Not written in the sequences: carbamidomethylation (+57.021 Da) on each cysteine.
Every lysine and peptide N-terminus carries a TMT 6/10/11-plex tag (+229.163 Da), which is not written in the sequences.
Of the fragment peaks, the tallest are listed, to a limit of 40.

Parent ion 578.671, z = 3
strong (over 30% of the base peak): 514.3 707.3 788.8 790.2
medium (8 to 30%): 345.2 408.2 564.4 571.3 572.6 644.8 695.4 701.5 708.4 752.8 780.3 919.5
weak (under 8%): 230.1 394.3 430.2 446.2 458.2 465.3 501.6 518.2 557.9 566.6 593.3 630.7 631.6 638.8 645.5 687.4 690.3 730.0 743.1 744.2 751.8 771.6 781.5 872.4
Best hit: DIKPDNFLTGR
Match confidence: 99%
Other candidates: n/a
Chemical formula: C72[13C]8H130N18[15N]2O22; Backbone bonds with an ion: 8 of 10; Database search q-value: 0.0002; Measured neutral mass: 1732.991 Da; Residues the ladder does not order: P4-D5, T9-G10
Ions assigned: 345.2 (b1); 408.2 (b3^2+); 430.2 (a2); 446.2 (y4); 514.3 (b5^2+); 571.3 (b6^2+); 572.6 (prec-H2O^3+); 593.3 (y5); 638.8 (y9^2+); 644.8 (b7^2+); 690.3 (y6-NH3); 695.4 (y10^2+); 701.5 (b8^2+); 707.3 (y6); 708.4 (y6 13C); 780.3 (b10^2+); 919.5 (y8)

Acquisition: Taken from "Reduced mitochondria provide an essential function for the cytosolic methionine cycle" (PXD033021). The analysed material came from Paratrimastix pyriformis. The sample: material: cells; tmt channels: differential centrifugation subcellular fractions (LOPIT). Cleavage enzyme: trypsin. Recorded with CID fragmentation (instrument: Orbitrap Fusion). MS2 resolution: low (0.5 m/z tolerance).